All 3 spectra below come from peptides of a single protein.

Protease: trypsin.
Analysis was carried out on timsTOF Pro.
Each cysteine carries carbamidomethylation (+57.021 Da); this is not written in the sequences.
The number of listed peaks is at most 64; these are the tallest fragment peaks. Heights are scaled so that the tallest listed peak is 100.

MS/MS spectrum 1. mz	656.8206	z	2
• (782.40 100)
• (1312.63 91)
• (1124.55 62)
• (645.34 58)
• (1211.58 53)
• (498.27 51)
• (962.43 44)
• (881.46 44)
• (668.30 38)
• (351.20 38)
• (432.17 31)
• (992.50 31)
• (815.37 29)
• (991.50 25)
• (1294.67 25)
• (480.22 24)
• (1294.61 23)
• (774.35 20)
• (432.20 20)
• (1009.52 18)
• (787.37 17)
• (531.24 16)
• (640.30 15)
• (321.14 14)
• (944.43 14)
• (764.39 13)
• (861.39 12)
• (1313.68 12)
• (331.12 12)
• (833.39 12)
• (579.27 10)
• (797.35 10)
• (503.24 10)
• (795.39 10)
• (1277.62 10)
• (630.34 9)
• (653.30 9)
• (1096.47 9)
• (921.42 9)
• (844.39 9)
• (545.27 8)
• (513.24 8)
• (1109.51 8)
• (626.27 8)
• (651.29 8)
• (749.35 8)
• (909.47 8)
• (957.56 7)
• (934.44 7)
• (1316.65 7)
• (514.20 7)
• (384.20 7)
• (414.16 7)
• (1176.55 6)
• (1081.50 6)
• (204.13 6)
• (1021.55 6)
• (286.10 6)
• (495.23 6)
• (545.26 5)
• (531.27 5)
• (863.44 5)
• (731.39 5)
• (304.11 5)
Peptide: TSDQVHFFFGK
Match confidence: 0.99
Close rivals: n/a
Peaks accounted for: 204.13 -> y2, 286.10 -> b3-H2O, 304.11 -> b3, 351.20 -> y3, 384.20 -> int(VHF), 414.16 -> b4-H2O, 432.17 -> b4, 432.20 -> int(HFF), 480.22 -> int(DQVH), 498.27 -> y4, 503.24 -> a5, 531.24 -> b5, 531.27 -> int(VHFF), 579.27 -> int(HFFF), 640.30 -> a6, 645.34 -> y5, 668.30 -> b6, 782.40 -> y6, 787.37 -> a7, 797.35 -> b7-H2O, 815.37 -> b7, 881.46 -> y7, 934.44 -> a8, 944.43 -> b8-H2O, 962.43 -> b8, 992.50 -> y8-NH3, 1009.52 -> y8, 1081.50 -> a9, 1109.51 -> b9, 1124.55 -> y9, 1211.58 -> y10, 1312.63 -> precursor

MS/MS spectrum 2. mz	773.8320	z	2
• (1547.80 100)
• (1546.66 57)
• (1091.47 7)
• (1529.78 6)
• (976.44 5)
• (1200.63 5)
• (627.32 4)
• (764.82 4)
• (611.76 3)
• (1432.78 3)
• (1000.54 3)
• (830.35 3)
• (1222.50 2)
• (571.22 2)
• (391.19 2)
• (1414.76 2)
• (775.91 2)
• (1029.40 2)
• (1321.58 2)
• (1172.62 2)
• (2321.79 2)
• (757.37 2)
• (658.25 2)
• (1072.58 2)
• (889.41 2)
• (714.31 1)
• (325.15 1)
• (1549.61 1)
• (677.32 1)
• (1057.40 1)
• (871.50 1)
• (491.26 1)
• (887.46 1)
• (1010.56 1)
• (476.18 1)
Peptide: [Gln->pyro-Glu]-QNVMDSDFHVSER
Match confidence: 0.99
Close rivals: n/a
Peaks accounted for: 325.15 -> b3, 391.19 -> y3, 571.22 -> b5, 611.76 -> y10^2, 627.32 -> y5, 658.25 -> b6, 757.37 -> y6-NH3, 764.82 -> precursor-H2O^2, 889.41 -> y7, 976.44 -> y8, 1057.40 -> b9, 1091.47 -> y9, 1222.50 -> y10, 1321.58 -> y11, 1546.66 -> precursor

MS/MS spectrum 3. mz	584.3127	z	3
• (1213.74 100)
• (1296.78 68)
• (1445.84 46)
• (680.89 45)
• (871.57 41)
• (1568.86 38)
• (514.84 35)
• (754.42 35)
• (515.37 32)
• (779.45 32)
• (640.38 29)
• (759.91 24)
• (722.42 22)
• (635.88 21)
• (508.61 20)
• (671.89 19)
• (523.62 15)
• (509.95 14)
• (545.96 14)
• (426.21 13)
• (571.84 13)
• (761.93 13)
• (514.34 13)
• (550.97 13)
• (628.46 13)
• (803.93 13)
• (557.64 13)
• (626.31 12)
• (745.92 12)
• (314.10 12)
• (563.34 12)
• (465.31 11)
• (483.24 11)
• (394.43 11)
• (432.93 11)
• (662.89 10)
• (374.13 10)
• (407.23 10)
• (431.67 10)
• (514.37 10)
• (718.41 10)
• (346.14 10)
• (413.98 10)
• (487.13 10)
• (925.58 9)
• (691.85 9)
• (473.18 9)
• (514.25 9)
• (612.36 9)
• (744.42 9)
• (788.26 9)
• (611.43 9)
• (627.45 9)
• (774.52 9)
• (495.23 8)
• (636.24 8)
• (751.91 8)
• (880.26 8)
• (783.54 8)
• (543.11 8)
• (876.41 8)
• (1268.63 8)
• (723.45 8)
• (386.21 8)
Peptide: ENFM[Oxidation]ADRPFLLLIR
Match confidence: 0.99
Close rivals: n/a
Peaks accounted for: 431.67 -> b7-H2O^2, 514.34 -> y8^2, 514.37 -> y4, 563.34 -> y9-NH3^2, 627.45 -> y5, 671.89 -> y11-H2O^2, 680.89 -> y11^2, 722.42 -> y12-CH4SO^2, 745.92 -> y12-NH3^2, 754.42 -> y12^2, 774.52 -> y6, 871.57 -> y7, 1213.74 -> y10, 1296.78 -> y11-CH4SO

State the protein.
Antithrombin-III (LOC113040139, A0A6P6J8N2, Carassius auratus).

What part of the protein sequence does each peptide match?
TSDQVHFFFGK (131-141), QNVMDSDFHVSER (248-260), ENFMADRPFLLLIR (417-430).

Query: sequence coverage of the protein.
The protein has 450 residues and they cover 38 of them (8%).